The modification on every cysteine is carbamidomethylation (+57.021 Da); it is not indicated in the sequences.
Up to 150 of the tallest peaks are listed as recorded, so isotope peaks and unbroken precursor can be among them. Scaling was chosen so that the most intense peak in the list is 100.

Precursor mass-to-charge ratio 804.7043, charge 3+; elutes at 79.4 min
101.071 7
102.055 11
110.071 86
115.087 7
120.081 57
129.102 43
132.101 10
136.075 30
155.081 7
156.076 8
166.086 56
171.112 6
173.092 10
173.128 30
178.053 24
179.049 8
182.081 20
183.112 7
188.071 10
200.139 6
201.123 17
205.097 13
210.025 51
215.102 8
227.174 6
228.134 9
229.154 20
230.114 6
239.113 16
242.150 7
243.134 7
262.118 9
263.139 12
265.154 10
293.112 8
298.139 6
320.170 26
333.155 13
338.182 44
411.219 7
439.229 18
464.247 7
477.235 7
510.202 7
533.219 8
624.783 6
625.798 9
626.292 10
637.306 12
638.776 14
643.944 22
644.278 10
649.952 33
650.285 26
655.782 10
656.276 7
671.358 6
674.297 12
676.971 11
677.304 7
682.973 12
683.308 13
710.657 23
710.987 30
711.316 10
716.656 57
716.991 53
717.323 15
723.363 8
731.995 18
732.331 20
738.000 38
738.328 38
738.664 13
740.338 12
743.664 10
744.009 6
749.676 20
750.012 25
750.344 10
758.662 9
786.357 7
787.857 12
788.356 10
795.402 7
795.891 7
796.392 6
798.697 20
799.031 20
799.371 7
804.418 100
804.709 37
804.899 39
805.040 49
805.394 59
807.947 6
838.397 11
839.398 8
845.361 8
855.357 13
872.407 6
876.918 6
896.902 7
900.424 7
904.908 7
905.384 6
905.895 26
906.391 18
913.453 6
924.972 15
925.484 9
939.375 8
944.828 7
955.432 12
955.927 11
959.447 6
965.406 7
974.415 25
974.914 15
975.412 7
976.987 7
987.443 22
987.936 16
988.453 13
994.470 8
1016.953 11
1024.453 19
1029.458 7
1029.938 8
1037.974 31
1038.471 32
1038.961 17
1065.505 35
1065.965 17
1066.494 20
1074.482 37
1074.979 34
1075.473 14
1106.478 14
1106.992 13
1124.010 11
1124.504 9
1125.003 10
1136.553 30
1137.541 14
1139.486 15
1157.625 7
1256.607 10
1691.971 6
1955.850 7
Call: SLHTGNLDGEDHAAERTVEDVF (99%)
Modified residues: none
Chemical formula: C101H154N30O39
Bonds covered: 13 of 21
From protein: Small ribosomal subunit protein uS3m (MRPS24, Q96EL2)
Species: Homo sapiens
Measured neutral mass: 2411.091 Da
Order taken from the database: S1-L2, G5-L7, G9-E10, E15-E19
Interpreted peaks:
m/z 102.055: imm. E
m/z 110.071: imm. H
m/z 120.081: imm. F
m/z 166.086: y1
m/z 173.128: a2
m/z 183.112: b2-H2O
m/z 200.139: int NL-CO
m/z 201.123: b2
m/z 215.102: int DV
m/z 228.134: int NL
m/z 239.113: int HT
m/z 265.154: y2
m/z 320.170: b3-H2O
m/z 338.182: b3
m/z 439.229: b4
m/z 637.306: y11^2
m/z 638.776: b12^2
m/z 674.297: b13^2
m/z 723.363: b7
m/z 738.000: y20^3
m/z 738.328: y20^3 13C
m/z 738.664: y20^3 13C2
m/z 787.857: y14^2
m/z 788.356: y14^2 13C
m/z 798.697: precursor-H2O^3
m/z 799.031: precursor-H2O^3 13C
m/z 799.371: precursor-H2O^3 13C2
m/z 838.397: b8
m/z 839.398: b8 13C
m/z 845.361: y15^2
m/z 987.443: y18^2
m/z 987.936: y18^2 13C
m/z 994.470: y8
m/z 1016.953: b19^2
m/z 1024.453: b10
m/z 1029.458: y19-NH3^2
m/z 1037.974: y19^2
m/z 1038.471: y19^2 13C
m/z 1065.505: y9
m/z 1065.965: b20-NH3^2
m/z 1074.482: b20^2
m/z 1074.979: b20^2 13C
m/z 1075.473: b20^2 13C2
m/z 1106.478: y20^2
m/z 1124.010: b21^2
m/z 1124.504: b21^2 13C
m/z 1125.003: b21^2 13C2
m/z 1136.553: y10
m/z 1139.486: b11
m/z 1256.607: y11-NH3
m/z 1955.850: y18-H2O

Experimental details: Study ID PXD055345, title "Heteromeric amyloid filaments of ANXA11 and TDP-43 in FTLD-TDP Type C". The specimen is from Homo sapiens. Digestion was done with chymotrypsin. The mass spectrometer used was Q Exactive Plus, with HCD as the fragmentation method.